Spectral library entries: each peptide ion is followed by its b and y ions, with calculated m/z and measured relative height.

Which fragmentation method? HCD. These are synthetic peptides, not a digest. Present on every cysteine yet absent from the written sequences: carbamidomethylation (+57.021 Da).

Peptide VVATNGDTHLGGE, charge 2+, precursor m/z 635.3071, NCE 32
148.060 14 y1
199.144 100 b2
205.082 5 y2
262.103 4 y3
270.181 26 b3
371.229 6 b4
375.187 7 y4
450.196 4 y9++
500.720 5 y10++
512.246 22 y5
613.294 27 y6
728.321 6 y7
785.342 28 y8
899.385 35 y9
1000.433 43 y10
1071.470 91 y11
1170.539 6 y12

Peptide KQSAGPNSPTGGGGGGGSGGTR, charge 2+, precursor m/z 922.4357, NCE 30
257.161 11 b2
344.193 14 b3
415.230 22 b4
472.251 12 b5
648.306 11 y8
683.347 16 b7
705.327 11 y9
715.324 17 y18++
762.349 14 y10
770.379 21 b8
819.370 12 y11
858.388 21 y21++
876.392 26 y12
977.440 14 y13
1074.492 100 y14
1161.524 30 y15
1372.620 40 y17
1429.641 51 y18
1500.679 20 y19
1587.711 28 y20

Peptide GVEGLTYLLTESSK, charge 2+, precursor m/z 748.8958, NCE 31
147.113 15 y1
157.097 26 b2
234.145 10 y2
286.140 18 b3
321.177 19 y3
343.161 17 b4
450.219 14 y4
456.245 10 b5
521.277 4 y9++
551.267 41 y5
557.293 6 b6
664.351 46 y6
720.356 4 b7
777.435 47 y7
940.499 68 y8
1041.546 100 y9
1154.630 11 y10
1211.652 32 y11
1340.694 8 y12

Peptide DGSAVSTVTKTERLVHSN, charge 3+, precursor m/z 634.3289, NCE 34
133.061 50 y1
173.056 46 b2
220.093 24 y2
260.088 79 b3
331.125 51 b4
357.152 49 y3
430.193 9 b5
456.220 5 y4
542.299 12 y9++
569.304 4 y5
592.823 23 y10++
642.357 16 y11++
666.841 1 b13++
692.881 23 y12++
725.405 5 y6
736.397 100 y13++
785.931 44 y14++
821.450 37 y15++
841.447 4 b16++
854.448 4 y7
864.966 8 y16++
955.496 19 y8
1083.591 9 y9
1184.638 12 y10

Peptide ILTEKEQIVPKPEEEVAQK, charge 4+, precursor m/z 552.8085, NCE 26
147.113 4 y1
227.175 17 b2
275.171 1 y2
328.223 1 b3
346.208 1 y3
353.189 1 y9+++
385.540 1 y10+++
421.735 1 b7++
445.277 1 y4
465.232 6 y8++
478.277 1 b8++
529.280 1 y9++
574.320 1 y5
577.806 15 y10++
584.656 7 y15+++
621.675 2 b16+++
627.340 5 y11++
627.670 5 y16+++
661.353 100 y17+++
683.882 2 y12++
699.048 30 y18+++
703.362 1 y6
747.912 1 y13++
812.433 3 y14++
842.462 2 b7
876.481 2 y15++
929.457 6 y8
941.002 1 y16++
955.546 1 b8
1154.605 2 y10

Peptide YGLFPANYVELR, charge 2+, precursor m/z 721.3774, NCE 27
175.119 1 y1
221.092 14 b2
288.203 3 y2
334.176 46 b3
417.246 2 y3
481.259 27 y8++
516.314 3 y4
554.793 20 y9++
578.297 1 b5
639.846 1 y11++
649.334 1 b6
679.377 3 y5
793.420 4 y6
864.457 6 y7
926.441 1 b8
961.510 100 y8
1108.579 12 y9
1154.552 1 b10
1221.663 1 y10
1278.684 1 y11